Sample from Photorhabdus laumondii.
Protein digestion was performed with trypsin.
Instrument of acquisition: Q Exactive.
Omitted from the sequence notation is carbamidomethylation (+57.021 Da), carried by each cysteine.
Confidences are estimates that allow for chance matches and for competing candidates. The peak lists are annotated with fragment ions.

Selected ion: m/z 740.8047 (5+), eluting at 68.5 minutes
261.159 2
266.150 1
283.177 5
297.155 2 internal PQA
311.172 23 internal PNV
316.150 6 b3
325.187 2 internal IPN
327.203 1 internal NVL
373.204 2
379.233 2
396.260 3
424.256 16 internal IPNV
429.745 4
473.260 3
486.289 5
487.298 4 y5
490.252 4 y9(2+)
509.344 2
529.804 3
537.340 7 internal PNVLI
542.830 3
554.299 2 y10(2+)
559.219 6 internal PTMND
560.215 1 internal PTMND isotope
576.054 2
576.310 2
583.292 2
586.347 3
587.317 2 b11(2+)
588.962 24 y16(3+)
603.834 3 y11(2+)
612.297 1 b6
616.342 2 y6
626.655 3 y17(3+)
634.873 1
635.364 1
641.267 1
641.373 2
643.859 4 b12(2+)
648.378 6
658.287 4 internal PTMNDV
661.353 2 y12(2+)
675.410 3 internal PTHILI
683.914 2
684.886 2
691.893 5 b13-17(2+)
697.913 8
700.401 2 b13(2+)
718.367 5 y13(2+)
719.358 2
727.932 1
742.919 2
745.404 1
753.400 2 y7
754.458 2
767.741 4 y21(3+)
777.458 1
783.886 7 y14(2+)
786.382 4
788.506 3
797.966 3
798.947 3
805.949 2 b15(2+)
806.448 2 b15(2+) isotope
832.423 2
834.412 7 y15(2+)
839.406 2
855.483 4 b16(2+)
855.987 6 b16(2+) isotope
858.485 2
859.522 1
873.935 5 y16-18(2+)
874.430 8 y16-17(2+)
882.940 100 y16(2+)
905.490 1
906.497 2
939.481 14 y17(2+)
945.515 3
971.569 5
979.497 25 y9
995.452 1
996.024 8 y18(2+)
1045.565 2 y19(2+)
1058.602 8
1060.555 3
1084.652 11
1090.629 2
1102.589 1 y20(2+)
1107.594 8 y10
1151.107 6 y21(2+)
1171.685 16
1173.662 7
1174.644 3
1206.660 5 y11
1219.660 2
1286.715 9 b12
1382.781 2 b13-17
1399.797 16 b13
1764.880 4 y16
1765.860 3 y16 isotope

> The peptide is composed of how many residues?
Length: 34 residues.

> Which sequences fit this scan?
1. DISPQAPTHILIIPNVLIPTMNDVKPEHEAALGR | firm, 99%

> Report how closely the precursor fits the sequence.
The calculated m/z is 740.8036, so the error is +1.4 ppm.

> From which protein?
Purine nucleoside phosphoramidase (hinT, A0A6L9JI19), residues 31 to 64.

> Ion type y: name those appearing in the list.
y5, y6, y7, y9, y10, y11, y12, y13, y14, y15, y16, y17, y18, y19, y20 and y21.